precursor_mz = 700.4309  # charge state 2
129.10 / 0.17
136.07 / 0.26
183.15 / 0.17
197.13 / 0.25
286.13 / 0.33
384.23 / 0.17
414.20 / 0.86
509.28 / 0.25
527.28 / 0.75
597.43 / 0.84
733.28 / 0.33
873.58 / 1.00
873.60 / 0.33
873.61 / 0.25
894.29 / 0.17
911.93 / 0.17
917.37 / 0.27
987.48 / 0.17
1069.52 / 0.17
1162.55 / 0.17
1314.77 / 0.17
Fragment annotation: none
Proposed sequence: not identified

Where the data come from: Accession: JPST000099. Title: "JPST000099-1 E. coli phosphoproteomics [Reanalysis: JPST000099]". The sample analysed here came from Escherichia coli. Experimental condition: extract: phosphopeptide enrichment. Enzyme: trypsin. Spectra were acquired on TripleTOF 5600.